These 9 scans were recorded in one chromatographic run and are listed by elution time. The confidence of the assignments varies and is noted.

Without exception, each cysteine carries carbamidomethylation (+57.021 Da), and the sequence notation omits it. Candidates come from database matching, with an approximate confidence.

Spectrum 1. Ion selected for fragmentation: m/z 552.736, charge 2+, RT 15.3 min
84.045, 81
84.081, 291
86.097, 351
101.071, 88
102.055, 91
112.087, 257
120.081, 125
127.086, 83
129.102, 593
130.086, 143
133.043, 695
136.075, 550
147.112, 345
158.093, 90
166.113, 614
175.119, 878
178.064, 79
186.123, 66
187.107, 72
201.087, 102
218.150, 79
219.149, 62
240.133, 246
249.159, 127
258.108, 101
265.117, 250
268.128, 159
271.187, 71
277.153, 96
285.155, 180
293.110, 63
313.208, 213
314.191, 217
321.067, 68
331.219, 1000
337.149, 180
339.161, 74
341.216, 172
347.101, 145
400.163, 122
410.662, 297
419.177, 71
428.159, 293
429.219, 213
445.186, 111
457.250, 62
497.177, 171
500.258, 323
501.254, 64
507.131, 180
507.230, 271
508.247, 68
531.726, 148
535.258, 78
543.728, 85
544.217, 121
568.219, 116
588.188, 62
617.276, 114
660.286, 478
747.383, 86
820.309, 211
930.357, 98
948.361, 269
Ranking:
1) [Gln->pyro-Glu]-QGVCCADRR 99%
Modifications: cyclisation to pyroglutamate on the N-terminus; Cleavages seen: 5 of 8; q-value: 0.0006; Protein match: Progranulin (GRN, P28799); Observed mass: 1103.457 Da
Explained peaks: 84.045 is a1 | 101.071 is imm Q | 112.087 is imm R-NH3 | 133.043 is imm C(cam) | 158.093 is y1-NH3 | 175.119 is y1 | 240.133 is a3 | 268.128 is b3 | 313.208 is y2-H2O | 314.191 is y2-NH3 | 331.219 is y2 | 339.161 is y5^2 | 347.101 is internal-CAD | 400.163 is a4 | 410.662 is y6-NH3^2 | 419.177 is y6^2 | 428.159 is b4 | 429.219 is y3-NH3 | 500.258 is y4-NH3 | 507.131 is internal-CCAD | 543.728 is parent-H2O^2 | 544.217 is parent-NH3^2 | 588.188 is b5 | 660.286 is y5-NH3 | 820.309 is y6-NH3 | 930.357 is b8

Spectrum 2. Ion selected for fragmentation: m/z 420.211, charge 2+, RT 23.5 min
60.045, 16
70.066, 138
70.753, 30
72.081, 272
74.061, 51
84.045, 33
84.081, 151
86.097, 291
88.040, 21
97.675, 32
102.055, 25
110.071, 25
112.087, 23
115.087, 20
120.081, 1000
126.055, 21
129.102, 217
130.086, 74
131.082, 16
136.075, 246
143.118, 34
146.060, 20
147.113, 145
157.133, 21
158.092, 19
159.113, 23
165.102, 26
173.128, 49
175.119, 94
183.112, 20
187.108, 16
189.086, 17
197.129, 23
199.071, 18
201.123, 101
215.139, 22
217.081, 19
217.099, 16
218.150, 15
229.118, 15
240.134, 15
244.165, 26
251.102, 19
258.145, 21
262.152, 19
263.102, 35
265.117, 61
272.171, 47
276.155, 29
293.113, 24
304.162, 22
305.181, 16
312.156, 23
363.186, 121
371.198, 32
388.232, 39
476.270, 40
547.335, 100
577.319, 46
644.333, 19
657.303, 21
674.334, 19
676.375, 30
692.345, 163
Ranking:
1) FDTISEK 95%
Modifications: none; Cleavages seen: 6 of 6; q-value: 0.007; Observed mass: 838.407 Da
Explained peaks: 60.045 is imm S | 74.061 is imm T | 84.045 is imm E-H2O | 84.081 is imm K-NH3 | 86.097 is imm L/I | 88.040 is imm D | 102.055 is imm E | 120.081 is imm F | 129.102 is y1-H2O | 130.086 is y1-NH3 | 147.113 is y1 | 173.128 is internal-IS-CO | 183.112 is internal-IS-H2O | 189.086 is internal-DT-CO | 197.129 is internal-TI-H2O | 199.071 is internal-DT-H2O | 201.123 is internal-IS | 215.139 is internal-TI | 217.081 is internal-DT | 258.145 is y2-H2O | 263.102 is b2 | 276.155 is y2 | 363.186 is y3 | 476.270 is y4 | 577.319 is y5 | 674.334 is y6-H2O | 692.345 is y6

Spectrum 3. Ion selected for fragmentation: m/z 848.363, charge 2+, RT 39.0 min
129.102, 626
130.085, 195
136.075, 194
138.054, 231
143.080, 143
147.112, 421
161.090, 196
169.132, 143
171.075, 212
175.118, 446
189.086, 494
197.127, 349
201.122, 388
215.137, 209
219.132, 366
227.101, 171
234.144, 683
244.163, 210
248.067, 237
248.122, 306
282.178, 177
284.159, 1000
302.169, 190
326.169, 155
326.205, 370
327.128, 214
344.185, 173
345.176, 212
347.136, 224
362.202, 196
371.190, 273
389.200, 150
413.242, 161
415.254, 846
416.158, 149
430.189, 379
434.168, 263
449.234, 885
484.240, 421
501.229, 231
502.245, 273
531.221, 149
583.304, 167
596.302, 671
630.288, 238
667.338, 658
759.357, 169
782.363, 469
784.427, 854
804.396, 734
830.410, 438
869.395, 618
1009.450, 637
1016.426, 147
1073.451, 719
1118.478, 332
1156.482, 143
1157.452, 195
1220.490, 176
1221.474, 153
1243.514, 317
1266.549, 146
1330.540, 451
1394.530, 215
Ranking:
1) STLSSM[Oxidation]GM[Oxidation]SDAFSQSK 99%
Modifications: oxidation on M6 and oxidation on M8; Cleavages seen: 14 of 15; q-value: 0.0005; Protein match: Serpin B10 (SERPINB10, P48595); Observed mass: 1694.711 Da
Explained peaks: 129.102 is y1-H2O | 130.085 is y1-NH3 | 147.112 is y1 | 161.090 is a2 | 171.075 is b2-H2O | 189.086 is b2 | 234.144 is y2 | 284.159 is b3-H2O | 302.169 is b3 | 345.176 is y3-NH3 | 362.202 is y3 | 371.190 is b4-H2O | 389.200 is b4 | 449.234 is y4 | 596.302 is y5 | 667.338 is y6 | 782.363 is y7 | 869.395 is y8 | 1009.450 is y10-CH4SO | 1016.426 is y9 | 1073.451 is y10 | 1156.482 is y11-CH4SO | 1220.490 is y11 | 1243.514 is y12-CH4SO

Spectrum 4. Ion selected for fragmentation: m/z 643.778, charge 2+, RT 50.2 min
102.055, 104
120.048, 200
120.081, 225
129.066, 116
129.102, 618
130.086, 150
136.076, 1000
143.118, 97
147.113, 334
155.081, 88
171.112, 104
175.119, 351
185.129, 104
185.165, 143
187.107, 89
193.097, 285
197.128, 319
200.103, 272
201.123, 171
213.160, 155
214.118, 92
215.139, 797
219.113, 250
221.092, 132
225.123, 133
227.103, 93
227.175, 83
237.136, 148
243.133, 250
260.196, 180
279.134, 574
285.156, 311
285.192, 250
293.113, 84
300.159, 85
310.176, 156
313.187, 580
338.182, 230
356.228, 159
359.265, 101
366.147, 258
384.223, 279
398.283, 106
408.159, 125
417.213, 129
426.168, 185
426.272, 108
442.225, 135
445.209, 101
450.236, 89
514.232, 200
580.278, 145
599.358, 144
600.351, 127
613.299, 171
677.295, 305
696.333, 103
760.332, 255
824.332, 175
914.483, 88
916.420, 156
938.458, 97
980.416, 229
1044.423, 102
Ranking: none found
Observed mass: 1285.541 Da

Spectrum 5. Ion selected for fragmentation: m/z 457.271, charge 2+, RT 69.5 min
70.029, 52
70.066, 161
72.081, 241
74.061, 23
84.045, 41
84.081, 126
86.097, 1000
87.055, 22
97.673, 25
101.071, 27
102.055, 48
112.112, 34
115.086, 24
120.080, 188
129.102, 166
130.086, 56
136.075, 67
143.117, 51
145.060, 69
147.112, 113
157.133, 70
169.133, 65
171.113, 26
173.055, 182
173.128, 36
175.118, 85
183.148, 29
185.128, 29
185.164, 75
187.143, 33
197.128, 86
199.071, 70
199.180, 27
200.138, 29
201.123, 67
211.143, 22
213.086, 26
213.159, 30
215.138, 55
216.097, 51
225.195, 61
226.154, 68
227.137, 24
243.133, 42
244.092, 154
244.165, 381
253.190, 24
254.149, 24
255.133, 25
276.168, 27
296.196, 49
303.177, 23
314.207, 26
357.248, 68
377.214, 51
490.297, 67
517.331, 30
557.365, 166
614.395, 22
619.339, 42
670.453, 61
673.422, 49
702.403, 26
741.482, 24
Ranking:
1) DGALSLLPK 98%
Modifications: none; Cleavages seen: 6 of 8; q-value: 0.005; Protein match: Prolactin receptor (PRLR, P16471); Observed mass: 912.527 Da
Explained peaks: 70.066 is imm P | 84.081 is imm K-NH3 | 86.097 is imm L/I | 129.102 is y1-H2O | 130.086 is y1-NH3 | 145.060 is a2 | 147.112 is y1 | 157.133 is internal-AL-CO | 173.055 is b2 | 173.128 is internal-LS-CO | 183.148 is internal-LP-CO | 185.128 is internal-AL | 201.123 is internal-LS | 211.143 is internal-LP | 216.097 is a3 | 226.154 is y2-H2O | 227.137 is y2-NH3 | 244.092 is b3 | 244.165 is y2 | 296.196 is internal-LSL-H2O | 314.207 is internal-LSL | 357.248 is y3 | 557.365 is y5 | 670.453 is y6 | 741.482 is y7

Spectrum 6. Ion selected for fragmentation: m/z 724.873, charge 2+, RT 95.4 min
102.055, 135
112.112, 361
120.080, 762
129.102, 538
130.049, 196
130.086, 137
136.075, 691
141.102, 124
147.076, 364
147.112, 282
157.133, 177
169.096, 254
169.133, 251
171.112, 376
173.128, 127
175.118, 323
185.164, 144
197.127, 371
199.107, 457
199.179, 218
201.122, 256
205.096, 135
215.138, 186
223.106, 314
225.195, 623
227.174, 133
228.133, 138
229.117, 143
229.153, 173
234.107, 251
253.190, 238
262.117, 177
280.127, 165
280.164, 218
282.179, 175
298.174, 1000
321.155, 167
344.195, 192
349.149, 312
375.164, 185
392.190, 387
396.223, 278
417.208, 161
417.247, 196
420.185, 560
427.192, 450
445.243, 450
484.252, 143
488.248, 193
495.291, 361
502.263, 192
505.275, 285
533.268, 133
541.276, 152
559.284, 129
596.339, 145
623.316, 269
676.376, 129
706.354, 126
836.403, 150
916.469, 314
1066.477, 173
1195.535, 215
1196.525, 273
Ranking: not identified
Observed mass: 1447.731 Da

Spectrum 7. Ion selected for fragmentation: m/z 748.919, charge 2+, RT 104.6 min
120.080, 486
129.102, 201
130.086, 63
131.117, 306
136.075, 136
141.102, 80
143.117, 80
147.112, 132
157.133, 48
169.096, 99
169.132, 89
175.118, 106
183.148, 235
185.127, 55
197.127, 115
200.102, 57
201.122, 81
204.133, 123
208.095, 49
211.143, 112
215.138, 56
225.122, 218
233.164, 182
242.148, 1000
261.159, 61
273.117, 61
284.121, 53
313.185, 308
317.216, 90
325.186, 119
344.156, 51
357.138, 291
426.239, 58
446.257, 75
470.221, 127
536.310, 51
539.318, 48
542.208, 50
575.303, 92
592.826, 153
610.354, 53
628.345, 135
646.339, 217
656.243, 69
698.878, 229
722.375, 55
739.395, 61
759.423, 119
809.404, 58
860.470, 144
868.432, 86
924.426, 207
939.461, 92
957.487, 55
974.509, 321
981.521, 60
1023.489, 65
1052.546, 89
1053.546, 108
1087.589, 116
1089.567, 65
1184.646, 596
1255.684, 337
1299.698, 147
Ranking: unidentified
Observed mass: 1495.823 Da

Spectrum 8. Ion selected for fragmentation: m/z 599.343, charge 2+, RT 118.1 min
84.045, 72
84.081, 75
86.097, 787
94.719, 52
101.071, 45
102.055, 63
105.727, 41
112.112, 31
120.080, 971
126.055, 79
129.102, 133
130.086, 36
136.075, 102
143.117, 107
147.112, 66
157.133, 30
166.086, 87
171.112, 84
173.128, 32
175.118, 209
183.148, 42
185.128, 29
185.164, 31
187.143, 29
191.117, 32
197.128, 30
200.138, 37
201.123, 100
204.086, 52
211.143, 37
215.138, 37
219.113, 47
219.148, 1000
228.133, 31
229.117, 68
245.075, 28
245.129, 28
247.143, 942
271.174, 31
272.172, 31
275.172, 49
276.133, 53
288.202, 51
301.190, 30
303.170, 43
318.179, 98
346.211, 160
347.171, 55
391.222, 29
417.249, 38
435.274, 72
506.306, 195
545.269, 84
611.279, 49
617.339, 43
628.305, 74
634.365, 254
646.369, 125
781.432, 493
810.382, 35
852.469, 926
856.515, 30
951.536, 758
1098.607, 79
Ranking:
1) VFVAFQAFLR 99%
Modifications: none; Cleavages seen: 9 of 9; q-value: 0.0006; Protein match: Pancreatic adenocarcinoma up-regulated factor (ZG16B, Q96DA0); Observed mass: 1196.671 Da
Explained peaks: 84.045 is imm Q-NH3 | 86.097 is imm L/I | 101.071 is imm Q | 120.080 is imm F | 143.117 is internal-VA-CO | 171.112 is internal-VA | 175.118 is y1 | 191.117 is internal-AF-CO | 219.113 is internal-AF | 219.148 is a2 | 247.143 is b2 | 271.174 is y2-NH3 | 276.133 is internal-FQ | 288.202 is y2 | 318.179 is internal-FVA | 346.211 is b3 | 347.171 is internal-AFQ | 391.222 is y6^2 | 417.249 is b4 | 435.274 is y3 | 506.306 is y4 | 617.339 is y5-NH3 | 634.365 is y5 | 781.432 is y6 | 852.469 is y7 | 951.536 is y8 | 1098.607 is y9

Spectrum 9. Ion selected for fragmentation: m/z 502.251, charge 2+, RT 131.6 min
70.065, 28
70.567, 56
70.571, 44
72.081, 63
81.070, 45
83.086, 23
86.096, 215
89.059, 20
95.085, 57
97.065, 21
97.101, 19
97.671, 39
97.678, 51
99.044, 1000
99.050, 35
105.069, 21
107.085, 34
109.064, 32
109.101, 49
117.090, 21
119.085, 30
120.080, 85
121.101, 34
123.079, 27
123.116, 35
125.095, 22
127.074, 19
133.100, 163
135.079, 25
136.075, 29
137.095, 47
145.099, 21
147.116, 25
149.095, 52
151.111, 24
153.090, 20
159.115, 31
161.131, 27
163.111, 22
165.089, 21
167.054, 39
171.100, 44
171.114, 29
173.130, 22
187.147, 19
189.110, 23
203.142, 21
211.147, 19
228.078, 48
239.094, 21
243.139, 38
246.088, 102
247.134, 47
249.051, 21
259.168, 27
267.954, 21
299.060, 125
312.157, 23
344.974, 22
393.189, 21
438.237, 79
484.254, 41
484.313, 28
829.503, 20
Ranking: not identified
Observed mass: 1002.487 Da

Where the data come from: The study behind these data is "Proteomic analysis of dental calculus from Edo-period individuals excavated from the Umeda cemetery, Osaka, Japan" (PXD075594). Sampled organism(s): Homo sapiens. Calculus (<10 mg) decalcified with EDTA (Tryps-IN protocol); EDTA supernatant and washed pellet fractions digested with trypsin and Lys-C, C18 StageTip cleanup; LC-MS/MS on Orbitrap Q Exactive Plus. Sample conditions: material: dental calculus (archaeological). Digestion enzyme: trypsin. The instrument in this experiment was Q Exactive Plus; ions were fragmented by HCD.